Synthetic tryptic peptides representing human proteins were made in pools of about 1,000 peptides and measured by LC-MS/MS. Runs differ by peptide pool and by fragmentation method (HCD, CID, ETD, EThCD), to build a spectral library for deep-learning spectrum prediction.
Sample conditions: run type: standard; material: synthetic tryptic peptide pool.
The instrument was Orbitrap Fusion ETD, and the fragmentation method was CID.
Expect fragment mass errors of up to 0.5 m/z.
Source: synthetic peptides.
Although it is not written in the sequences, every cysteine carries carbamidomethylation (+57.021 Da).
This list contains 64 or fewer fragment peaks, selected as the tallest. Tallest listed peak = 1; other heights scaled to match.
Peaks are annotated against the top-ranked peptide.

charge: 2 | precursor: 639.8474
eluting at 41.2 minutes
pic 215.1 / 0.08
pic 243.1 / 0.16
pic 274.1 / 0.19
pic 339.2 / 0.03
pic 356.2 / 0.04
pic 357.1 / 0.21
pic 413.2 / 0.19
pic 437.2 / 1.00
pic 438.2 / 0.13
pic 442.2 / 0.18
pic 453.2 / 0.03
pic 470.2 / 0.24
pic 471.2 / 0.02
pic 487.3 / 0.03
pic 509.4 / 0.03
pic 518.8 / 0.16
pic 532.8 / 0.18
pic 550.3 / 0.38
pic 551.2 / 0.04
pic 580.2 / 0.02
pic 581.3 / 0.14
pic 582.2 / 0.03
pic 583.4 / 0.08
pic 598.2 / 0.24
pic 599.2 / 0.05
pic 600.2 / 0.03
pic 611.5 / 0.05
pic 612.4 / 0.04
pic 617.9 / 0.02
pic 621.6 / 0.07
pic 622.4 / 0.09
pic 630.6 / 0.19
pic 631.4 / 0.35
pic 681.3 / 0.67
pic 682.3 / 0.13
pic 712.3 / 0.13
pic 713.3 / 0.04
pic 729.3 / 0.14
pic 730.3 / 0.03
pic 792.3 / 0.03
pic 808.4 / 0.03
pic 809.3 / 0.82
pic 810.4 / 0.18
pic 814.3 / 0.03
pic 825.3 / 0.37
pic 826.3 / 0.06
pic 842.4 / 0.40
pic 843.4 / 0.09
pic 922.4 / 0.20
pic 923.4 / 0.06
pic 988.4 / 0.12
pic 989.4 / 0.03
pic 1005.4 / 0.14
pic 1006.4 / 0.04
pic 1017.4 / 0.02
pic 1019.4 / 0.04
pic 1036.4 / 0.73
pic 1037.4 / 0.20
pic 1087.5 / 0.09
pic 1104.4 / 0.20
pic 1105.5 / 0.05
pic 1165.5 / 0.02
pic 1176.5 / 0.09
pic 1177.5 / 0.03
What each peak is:
274.1: y2 +VR
437.2: y3 +Y
550.3: y4 +L
681.3: y5 +M
809.3: y6 +Q
922.4: y7 +L
1036.4: y8 +N
518.8: y8^2
1165.5: y9 +E
583.4: y9^2
243.1: b2 +LE
357.1: b3 +N
470.2: b4 +L
598.2: b5 +Q
729.3: b6 +M
842.4: b7 +L
1005.4: b8 +Y
1104.4: b9 +V
792.3: y6-NH3
1019.4: y8-NH3
339.2: b3-H2O
453.2: b4-NH3
580.2: b5-H2O
581.3: b5-NH3
712.3: b6-NH3
825.3: b7-NH3
988.4: b8-NH3
1087.5: b9-NH3
215.1: a2
442.2: a4
814.3: a7
630.6: precursor-H2O^2
438.2: y3 iso1
471.2: b4 iso1
551.2: y4 iso1
582.2: b5-NH3 iso1
599.2: b5 iso1
682.3: y5 iso1
713.3: b6-NH3 iso1
730.3: b6 iso1
810.4: y6 iso1
826.3: b7-NH3 iso1
843.4: b7 iso1
923.4: y7 iso1
989.4: b8-NH3 iso1
1006.4: b8 iso1
1037.4: y8 iso1
1105.5: b9 iso1
Call: LENLQMLYVR
Chance of being right: 99%
Mods: none
Molecular formula: C57H95N15O16S
Monoisotopic mass: 1277.6802 Da
Mass error: +0.0 ppm
Backbone bonds with an ion: 9 of 9
Residues whose order the peaks leave open: none